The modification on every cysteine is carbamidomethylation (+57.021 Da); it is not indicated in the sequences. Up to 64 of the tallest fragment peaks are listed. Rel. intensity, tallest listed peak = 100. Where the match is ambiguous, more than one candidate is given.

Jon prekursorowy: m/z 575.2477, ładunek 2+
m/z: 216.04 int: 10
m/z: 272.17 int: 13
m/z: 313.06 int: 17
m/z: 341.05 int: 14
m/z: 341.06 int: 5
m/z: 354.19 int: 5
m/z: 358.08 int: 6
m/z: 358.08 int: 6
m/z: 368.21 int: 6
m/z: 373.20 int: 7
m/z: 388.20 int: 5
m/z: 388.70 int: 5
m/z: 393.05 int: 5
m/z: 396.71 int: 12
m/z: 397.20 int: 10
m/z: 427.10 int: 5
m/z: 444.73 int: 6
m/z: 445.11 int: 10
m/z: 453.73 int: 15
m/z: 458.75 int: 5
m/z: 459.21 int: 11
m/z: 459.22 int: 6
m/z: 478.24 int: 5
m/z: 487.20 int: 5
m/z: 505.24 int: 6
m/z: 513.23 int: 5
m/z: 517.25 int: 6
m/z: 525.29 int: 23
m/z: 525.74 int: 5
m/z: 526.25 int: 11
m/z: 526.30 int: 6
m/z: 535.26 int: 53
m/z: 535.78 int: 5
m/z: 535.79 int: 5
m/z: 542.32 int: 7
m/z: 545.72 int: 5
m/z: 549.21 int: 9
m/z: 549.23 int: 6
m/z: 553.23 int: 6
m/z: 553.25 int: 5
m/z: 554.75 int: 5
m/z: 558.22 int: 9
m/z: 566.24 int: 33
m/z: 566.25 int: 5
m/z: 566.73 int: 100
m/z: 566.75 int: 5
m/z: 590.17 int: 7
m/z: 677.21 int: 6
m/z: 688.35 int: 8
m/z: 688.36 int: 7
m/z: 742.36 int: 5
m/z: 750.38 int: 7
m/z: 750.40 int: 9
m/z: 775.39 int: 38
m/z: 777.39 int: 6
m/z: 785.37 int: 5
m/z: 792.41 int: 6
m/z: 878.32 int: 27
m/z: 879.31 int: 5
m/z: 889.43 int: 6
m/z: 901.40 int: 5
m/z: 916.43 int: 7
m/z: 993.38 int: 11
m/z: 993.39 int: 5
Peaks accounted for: 272.17 y2 | 542.32 y4 | 792.41 y6 | 396.71 y6++ | 453.73 y7++ | 358.08 b2 | 445.11 b3 | 878.32 b6 | 525.29 y4-NH3 | 688.35 y5-NH3 | 775.39 y6-NH3 | 889.43 y7-NH3 | 444.73 y7-H2O++ | 341.05 b2-NH3 | 427.10 b3-H2O | 590.17 b4-H2O | 526.25 parent-H3PO4++ | 566.24 parent-H2O++ | 566.73 parent-NH3++
Candidate peptides:
- Y[+79.9663]NSYNRPR [near certain, 99%]
Calculated mass: 1148.4764 Da
Error: +3.8 ppm
Cleavages seen: 5 of 7
Residues the ladder does not order: N5-R6, P7-R8

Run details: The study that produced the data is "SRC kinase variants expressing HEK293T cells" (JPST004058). The biological source of the sample is Homo sapiens. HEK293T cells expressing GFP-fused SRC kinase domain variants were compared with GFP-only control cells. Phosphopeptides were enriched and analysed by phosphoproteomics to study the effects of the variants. The sample: strain: HEK293T; material: cell lysate; extract: TiO2 phosphopeptide enrichment. Peptides were produced with trypsin as the protease.